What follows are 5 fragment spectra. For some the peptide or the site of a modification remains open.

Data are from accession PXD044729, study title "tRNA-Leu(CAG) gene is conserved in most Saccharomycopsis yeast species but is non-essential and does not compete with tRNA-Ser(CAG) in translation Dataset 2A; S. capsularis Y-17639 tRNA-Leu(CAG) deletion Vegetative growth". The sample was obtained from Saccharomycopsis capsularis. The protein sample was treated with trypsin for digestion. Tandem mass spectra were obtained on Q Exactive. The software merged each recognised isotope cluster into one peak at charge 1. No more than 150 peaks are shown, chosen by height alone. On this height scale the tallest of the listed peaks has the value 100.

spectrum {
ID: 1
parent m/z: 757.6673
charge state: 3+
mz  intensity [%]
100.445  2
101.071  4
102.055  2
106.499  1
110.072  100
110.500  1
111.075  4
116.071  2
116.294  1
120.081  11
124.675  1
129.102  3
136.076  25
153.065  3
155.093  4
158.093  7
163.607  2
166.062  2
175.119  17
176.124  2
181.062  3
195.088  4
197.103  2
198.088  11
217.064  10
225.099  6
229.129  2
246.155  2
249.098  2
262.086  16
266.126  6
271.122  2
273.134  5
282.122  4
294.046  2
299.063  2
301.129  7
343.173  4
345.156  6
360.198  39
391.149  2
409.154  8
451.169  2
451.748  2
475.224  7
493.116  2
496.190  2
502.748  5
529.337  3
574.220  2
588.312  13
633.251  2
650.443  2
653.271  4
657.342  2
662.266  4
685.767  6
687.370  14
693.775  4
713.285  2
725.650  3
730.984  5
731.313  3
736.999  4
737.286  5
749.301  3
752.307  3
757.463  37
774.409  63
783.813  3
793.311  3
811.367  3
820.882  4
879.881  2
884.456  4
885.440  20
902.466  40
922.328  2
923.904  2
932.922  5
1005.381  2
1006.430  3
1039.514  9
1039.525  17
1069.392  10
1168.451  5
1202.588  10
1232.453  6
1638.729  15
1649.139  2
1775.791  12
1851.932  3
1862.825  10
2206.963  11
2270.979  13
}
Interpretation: unassigned

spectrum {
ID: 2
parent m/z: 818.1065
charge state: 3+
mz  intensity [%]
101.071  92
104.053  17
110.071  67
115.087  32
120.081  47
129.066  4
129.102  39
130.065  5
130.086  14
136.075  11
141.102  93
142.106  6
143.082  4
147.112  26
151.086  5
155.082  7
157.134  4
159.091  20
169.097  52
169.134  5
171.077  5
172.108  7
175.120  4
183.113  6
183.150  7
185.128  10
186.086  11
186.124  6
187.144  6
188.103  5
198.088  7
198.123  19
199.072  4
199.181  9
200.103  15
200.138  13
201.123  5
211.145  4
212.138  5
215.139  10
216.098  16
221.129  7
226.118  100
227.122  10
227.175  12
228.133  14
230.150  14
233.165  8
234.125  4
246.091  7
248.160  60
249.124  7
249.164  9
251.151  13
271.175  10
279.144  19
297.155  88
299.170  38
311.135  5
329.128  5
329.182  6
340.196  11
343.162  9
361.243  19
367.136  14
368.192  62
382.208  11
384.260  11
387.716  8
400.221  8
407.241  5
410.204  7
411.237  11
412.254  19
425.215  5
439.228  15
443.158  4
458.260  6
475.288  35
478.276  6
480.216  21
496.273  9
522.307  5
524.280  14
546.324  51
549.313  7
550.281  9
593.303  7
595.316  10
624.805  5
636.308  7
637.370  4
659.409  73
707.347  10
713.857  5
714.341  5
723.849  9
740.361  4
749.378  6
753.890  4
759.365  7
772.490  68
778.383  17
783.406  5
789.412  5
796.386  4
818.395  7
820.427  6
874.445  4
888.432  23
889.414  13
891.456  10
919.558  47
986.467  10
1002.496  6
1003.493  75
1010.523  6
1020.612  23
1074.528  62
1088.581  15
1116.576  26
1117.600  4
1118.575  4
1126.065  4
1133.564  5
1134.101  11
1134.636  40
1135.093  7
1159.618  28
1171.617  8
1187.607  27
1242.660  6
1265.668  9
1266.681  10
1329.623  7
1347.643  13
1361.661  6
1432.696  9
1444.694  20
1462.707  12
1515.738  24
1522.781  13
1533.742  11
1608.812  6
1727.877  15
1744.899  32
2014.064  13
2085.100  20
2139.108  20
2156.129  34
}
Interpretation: no confident match

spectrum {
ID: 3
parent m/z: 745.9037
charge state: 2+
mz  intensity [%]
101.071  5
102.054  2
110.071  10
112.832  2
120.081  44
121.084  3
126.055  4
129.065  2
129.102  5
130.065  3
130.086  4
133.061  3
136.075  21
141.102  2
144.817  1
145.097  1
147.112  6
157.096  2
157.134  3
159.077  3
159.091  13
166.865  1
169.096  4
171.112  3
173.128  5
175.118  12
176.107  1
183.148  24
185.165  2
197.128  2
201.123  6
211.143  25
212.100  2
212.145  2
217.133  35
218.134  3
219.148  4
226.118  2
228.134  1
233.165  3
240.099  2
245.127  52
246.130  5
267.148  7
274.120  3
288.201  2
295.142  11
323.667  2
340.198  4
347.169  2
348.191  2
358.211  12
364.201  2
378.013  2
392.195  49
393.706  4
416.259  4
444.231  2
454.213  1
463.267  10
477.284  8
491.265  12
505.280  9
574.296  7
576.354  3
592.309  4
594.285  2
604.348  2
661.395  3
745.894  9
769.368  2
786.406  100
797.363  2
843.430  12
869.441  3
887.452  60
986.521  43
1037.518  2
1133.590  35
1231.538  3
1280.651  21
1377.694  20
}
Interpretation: IPFFVTPGSE[+14.0157]QVR
How sure: 0.50
Also possible: IPFFVTPGSEQVR[+14.0157] (0.15)
The doubt is over which residue is modified.
Peaks accounted for (first sequence): 175.118 is y1, 786.406 is y7, 393.706 is y7++, 887.452 is y8, 444.231 is y8++, 986.521 is y9, 1133.590 is y10, 1280.651 is y11, 211.143 is b2, 358.211 is b3, 505.280 is b4, 604.348 is b5, 869.441 is y8-H2O, 340.198 is b3-H2O, 183.148 is a2, 477.284 is a4, 576.354 is a5, 173.128 is int VT-CO, 201.123 is int VT, 217.133 is int PF-CO, 228.134 is int QV, 245.127 is int PF, 267.148 is int FF-CO, 295.142 is int FF, 348.191 is int FVT, 392.195 is int PFF, 491.265 is int PFFV, 592.309 is int PFFVT, 101.071 is immonium Q, 120.081 is immonium F, 121.084 is immonium F isotope, 212.145 is b2 isotope, 218.134 is int PF-CO isotope, 246.130 is int PF isotope

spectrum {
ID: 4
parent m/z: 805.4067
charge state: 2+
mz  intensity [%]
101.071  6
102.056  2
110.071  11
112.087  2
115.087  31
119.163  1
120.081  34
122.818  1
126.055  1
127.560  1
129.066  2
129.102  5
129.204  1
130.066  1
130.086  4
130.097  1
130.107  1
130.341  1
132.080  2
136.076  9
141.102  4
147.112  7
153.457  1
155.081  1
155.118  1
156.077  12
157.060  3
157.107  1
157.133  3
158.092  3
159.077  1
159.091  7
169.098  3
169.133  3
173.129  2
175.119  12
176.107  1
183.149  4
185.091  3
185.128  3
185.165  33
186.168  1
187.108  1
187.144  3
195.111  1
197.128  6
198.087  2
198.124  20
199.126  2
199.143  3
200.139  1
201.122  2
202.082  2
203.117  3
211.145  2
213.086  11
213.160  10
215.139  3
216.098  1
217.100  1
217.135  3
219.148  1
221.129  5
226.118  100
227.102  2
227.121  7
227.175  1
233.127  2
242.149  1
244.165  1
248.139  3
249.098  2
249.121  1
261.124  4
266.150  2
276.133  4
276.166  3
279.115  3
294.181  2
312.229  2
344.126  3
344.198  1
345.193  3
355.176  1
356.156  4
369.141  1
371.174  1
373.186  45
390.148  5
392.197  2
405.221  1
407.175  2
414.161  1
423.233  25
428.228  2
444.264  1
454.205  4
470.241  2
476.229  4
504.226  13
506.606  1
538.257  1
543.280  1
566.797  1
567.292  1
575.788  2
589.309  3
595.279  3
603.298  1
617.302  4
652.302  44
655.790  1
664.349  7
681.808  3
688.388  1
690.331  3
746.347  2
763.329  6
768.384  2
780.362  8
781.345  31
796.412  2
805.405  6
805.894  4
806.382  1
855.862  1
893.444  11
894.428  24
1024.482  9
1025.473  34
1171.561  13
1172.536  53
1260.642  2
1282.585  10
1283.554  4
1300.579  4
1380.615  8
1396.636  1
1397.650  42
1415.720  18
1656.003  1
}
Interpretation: VIPQFMLQ[+0.9840]GGDFTR
How sure: 0.98
Error: +1.1 ppm
Peaks accounted for: 175.119 is y1, 276.166 is y2, 423.233 is y3, 538.257 is y4, 595.279 is y5, 652.302 is y6, 781.345 is y7, 894.428 is y8, 1025.473 is y9, 1172.536 is y10, 1397.650 is y12, 213.160 is b2, 157.107 is y1-H2O, 158.092 is y1-NH3, 405.221 is y3-H2O, 763.329 is y7-H2O, 1282.585 is y11-H2O, 1380.615 is y12-NH3, 185.165 is a2, 805.405 is precursor++, 183.149 is int IP-CO, 198.124 is int PQ-CO, 211.145 is int IP, 221.129 is int FT-CO, 226.118 is int PQ, 248.139 is int QF-CO, 249.121 is int FT, 276.133 is int QF, 279.115 is int FM, 373.186 is int PQF, 392.197 is int FML, 407.175 is int QFM, 504.226 is int PQFM, 746.347 is int PQFMLQ[+0.9840], 101.071 is immonium Q, 112.087 is immonium R-NH3, 120.081 is immonium F, 186.168 is a2 isotope, 199.126 is int PQ-CO isotope, 227.121 is int PQ isotope

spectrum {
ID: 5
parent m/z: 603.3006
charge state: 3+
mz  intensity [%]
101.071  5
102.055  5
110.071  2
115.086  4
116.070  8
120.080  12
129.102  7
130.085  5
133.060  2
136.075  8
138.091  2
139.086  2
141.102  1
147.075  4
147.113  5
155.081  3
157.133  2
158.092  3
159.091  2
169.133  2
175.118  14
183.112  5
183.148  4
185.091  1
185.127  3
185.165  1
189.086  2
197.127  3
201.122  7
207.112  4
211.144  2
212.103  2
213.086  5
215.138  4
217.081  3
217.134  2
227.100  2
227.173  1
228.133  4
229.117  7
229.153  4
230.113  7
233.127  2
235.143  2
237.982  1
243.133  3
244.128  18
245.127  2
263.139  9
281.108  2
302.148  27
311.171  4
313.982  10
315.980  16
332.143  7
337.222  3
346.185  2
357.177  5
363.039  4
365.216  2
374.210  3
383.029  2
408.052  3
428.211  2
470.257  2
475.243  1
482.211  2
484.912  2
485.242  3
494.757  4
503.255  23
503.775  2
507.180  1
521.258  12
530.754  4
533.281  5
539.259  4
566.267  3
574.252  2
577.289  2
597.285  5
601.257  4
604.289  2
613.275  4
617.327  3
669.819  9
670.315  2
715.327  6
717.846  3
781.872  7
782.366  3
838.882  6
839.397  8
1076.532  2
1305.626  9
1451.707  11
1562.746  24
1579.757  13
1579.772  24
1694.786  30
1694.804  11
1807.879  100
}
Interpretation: LDQLIYVPLPDEQAR plus a calcium ion in place of two protons (+37.947 Da), site not determined
How sure: 0.90
Peaks accounted for: 175.118 is y1, 374.210 is y3, 503.255 is y4, 482.211 is y8++, 613.275 is y10++, 669.819 is y11++, 1451.707 is y12, 1579.772 is y13, 1694.804 is y14, 229.117 is b2, 357.177 is b3, 470.257 is b4, 1305.626 is b11, 1562.746 is b13, 158.092 is y1-NH3, 485.242 is y4-H2O, 717.846 is y12-NH3++, 781.872 is y13-NH3++, 838.882 is y14-H2O++, 839.397 is y14-NH3++, 201.122 is a2, 597.285 is precursor-H2O+++, 1807.879 is precursor, 101.071 is immonium Q, 102.055 is immonium E, 136.075 is immonium Y, 670.315 is y11++ isotope